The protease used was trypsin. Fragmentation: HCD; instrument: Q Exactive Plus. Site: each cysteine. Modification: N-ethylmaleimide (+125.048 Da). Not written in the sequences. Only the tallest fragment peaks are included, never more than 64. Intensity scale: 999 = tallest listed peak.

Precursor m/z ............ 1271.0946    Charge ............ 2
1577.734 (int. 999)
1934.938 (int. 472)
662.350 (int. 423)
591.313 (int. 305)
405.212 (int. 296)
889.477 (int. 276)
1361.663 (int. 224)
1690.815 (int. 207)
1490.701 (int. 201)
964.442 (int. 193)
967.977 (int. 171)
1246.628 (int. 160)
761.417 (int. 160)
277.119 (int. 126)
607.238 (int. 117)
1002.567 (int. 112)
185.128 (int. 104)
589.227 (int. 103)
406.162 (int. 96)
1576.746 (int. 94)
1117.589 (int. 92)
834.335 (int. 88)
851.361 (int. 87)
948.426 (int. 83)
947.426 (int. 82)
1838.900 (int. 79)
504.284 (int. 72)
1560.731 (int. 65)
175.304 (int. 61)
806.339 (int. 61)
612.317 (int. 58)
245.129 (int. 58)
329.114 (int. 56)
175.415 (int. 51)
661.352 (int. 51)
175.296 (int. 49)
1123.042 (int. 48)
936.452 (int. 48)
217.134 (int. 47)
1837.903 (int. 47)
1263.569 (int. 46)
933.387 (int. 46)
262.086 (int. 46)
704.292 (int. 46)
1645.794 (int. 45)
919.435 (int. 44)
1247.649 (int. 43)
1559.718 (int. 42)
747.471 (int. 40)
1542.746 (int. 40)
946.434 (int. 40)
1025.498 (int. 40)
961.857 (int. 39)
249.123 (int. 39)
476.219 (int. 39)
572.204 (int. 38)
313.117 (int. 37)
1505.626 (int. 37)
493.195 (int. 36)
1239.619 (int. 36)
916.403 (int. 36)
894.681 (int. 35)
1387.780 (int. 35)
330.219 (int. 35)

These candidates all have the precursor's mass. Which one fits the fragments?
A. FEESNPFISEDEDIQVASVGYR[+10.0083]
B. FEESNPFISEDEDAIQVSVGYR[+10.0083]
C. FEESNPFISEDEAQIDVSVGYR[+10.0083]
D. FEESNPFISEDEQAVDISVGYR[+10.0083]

The answer is A, FEESNPFISEDEDIQVASVGYR[+10.0083]. Match counts for b and y ions: 25 for A, 22 for B, 21 for C and 21 for D.

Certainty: firm
What each peak is:
185.128  y1+ +R[+10.0083]
405.212  y3+ +GY
504.284  y4+ +V
591.313  y5+ +S
662.350  y6+ +A
761.417  y7+ +V
889.477  y8+ +Q
1002.567  y9+ +I
1117.589  y10+ +D
1246.628  y11+ +E
1361.663  y12+ +D
1490.701  y13+ +E
1577.734  y14+ +S
1690.815  y15+ +I
1837.903  y16+ +F
919.435  y16++
1934.938  y17+ +P
967.977  y17++
277.119  b2+ +FE
406.162  b3+ +E
493.195  b4+ +S
607.238  b5+ +N
704.292  b6+ +P
851.361  b7+ +F
964.442  b8+ +I
1559.718  y14-H2O+
589.227  b5-H2O+
834.335  b7-NH3+
946.434  b8-H2O+
947.426  b8-NH3+
249.123  a2+
936.452  a8+
217.134  internal PF-CO
245.129  internal PF
948.426  b8-NH3+ M+1
1560.731  y14-H2O+ M+1
1838.900  y16+ M+1